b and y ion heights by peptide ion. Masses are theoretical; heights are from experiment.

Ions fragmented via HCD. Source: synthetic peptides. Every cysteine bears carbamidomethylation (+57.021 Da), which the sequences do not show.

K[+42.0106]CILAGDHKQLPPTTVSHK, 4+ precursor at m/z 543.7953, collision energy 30
147.1128 29 y(1)
284.1717 9 y(2)
331.1435 44 b(2)
371.2037 26 y(3)
385.2138 4 y(7)^2
433.7402 61 y(8)^2
444.2275 35 b(3)
458.2614 9 y(12)^3
468.5870 75 b(12)^3
470.2722 18 y(4)
500.9379 24 b(13)^3
533.2791 19 b(9)^2
534.6205 19 b(14)^3
539.2899 100 y(15)^3
557.3116 15 b(4)
568.3030 4 b(15)^3
571.3198 51 y(5)
597.3084 31 b(10)^2
618.3589 5 y(11)^2
628.3487 4 b(5)
653.8505 31 b(11)^2
672.3675 43 y(6)
676.0228 4 b(18)^3
685.3702 4 b(6)
702.3768 28 b(12)^2
769.4203 75 y(7)
800.3971 4 b(7)
808.4312 5 y(15)^2
866.4730 20 y(8)

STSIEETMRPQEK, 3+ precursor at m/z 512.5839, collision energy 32
147.1128 14 y(1)
189.0870 30 b(2)
276.1190 3 b(3)
276.1554 6 y(2)
394.7078 2 y(6)^2
404.2140 1 y(3)
445.2317 9 y(7)^2
501.2667 18 y(4)
509.7529 17 y(8)^2
518.2457 2 b(5)
574.2742 100 y(9)^2
630.8163 37 y(10)^2
647.2883 3 b(6)
657.3679 7 y(5)
674.3323 99 y(11)^2
724.8561 5 y(12)^2
788.4083 10 y(6)
889.4560 23 y(7)
1018.4986 16 y(8)
1132.5303 1 b(10)
1147.5413 20 y(9)

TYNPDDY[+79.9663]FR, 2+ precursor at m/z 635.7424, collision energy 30
175.1190 7 y(1)
265.1183 30 b(2)
322.1874 6 y(2)
379.1612 6 b(3)
446.6655 34 y(6)^2
503.6870 5 y(7)^2
565.2170 9 y(3)
680.2440 20 y(4)
795.2709 18 y(5)
892.3237 100 y(6)
1006.3666 27 y(7)

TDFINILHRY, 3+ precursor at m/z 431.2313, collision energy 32
182.0812 10 y(1)
217.0819 27 b(2)
338.1823 17 y(2)
364.1503 11 b(3)
408.2298 15 y(6)^2
464.7718 11 y(7)^2
475.2412 60 y(3)
588.3253 90 y(4)
595.8195 7 y(9)^2
701.4093 33 y(5)
815.4523 100 y(6)
928.5363 21 y(7)

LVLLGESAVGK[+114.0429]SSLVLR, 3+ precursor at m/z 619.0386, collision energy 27
175.1190 7 y(1)
213.1598 70 b(2)
288.2030 10 y(2)
326.2438 35 b(3)
387.2714 8 y(3)
439.3279 4 b(4)
458.7823 3 y(7)^2
487.2931 10 y(8)^2
500.3555 5 y(4)
536.8273 7 y(9)^2
572.3458 4 y(10)^2
587.3875 11 y(5)
615.8619 15 y(11)^2
625.3920 1 b(6)
674.4196 30 y(6)
680.3832 9 y(12)^2
708.8939 83 y(13)^2
765.4359 63 y(14)^2
783.4611 1 b(8)
821.9780 100 y(15)^2
871.5121 8 y(16)^2
916.5574 7 y(7)
973.5789 48 y(8)
1072.6473 14 y(9)
1143.6844 5 y(10)
1230.7164 6 y(11)
1355.7529 2 b(13)
1416.7805 3 y(13)
1468.8369 1 b(14)

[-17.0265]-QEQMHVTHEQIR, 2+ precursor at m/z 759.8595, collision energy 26
175.1190 14 y(1)
241.0819 3 b(2)
288.2030 4 y(2)
369.1405 28 b(3)
416.2616 11 y(3)
441.7432 2 y(7)^2
510.2727 44 y(8)^2
545.3042 17 y(4)
575.7929 20 y(9)^2
637.2399 59 b(5)
639.8222 11 y(10)^2
672.8037 3 b(11)^2
682.3631 28 y(5)
736.3083 41 b(6)
783.4108 100 y(6)
837.3560 15 b(7)
882.4792 52 y(7)
974.4149 5 b(8)
1019.5381 26 y(8)
1103.4575 9 b(9)
1150.5786 3 y(9)
1231.5160 5 b(10)
1344.6001 8 b(11)

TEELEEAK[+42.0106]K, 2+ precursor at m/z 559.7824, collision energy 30
231.0975 100 b(2)
317.2183 30 y(2)
360.1401 51 b(3)
380.2160 3 y(6)^2
388.2554 32 y(3)
473.2242 7 b(4)
517.2980 31 y(4)
602.2668 2 b(5)
646.3406 52 y(5)
759.4247 55 y(6)
888.4673 85 y(7)
1017.5099 5 y(8)